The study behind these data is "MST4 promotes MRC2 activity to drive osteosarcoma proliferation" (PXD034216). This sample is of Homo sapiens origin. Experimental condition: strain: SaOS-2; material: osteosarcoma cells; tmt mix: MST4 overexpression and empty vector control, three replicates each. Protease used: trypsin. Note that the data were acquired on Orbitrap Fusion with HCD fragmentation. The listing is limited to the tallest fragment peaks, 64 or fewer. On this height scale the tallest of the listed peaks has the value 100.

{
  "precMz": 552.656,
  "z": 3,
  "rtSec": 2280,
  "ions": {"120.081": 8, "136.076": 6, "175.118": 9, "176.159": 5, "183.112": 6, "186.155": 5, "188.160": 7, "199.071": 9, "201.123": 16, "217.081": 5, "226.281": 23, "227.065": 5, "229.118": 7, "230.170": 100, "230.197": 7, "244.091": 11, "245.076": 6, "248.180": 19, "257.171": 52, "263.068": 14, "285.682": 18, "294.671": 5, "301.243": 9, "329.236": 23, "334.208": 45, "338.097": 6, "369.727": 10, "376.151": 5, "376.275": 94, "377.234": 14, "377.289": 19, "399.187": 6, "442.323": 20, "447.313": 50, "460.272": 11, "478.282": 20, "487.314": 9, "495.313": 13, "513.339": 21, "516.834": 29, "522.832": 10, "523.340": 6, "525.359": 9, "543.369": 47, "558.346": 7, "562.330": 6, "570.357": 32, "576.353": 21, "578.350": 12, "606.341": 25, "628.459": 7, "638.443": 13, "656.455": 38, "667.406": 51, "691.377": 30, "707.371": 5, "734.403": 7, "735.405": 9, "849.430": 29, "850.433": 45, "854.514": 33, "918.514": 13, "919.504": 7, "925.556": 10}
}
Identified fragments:
230.17,tag ion
376.28,y1
257.17,y2^2
667.41,y4
543.37,b3
334.21,y4^2
656.46,b4
854.51,b6-64
570.36,y3
329.24,b1
513.34,y2
442.32,b2
285.68,y3^2
263.07,int. M(+15.99)D
918.51,b6
638.44,b4-18
369.73,y5^2
925.56,b7-64
301.24,a1
525.36,b3-18
628.46,a4
376.15,int. LM(+15.99)D
Likeliest peptide: (+229.16)-VITLM(+15.99)DAPGHK(+229.16) (very high)
Mods: a TMT 6/10/11-plex tag on the N-terminus, oxidation on M5 and a TMT 6/10/11-plex tag on K11
Molecular formula: C68[13C]8H128N16[15N]2O20S
Calculated monoisotopic mass: 1654.9482 Da
Explained intensity: 54%
Bond coverage: 9 of 10
Species: Homo sapiens
Residues the ladder does not order: M5-D6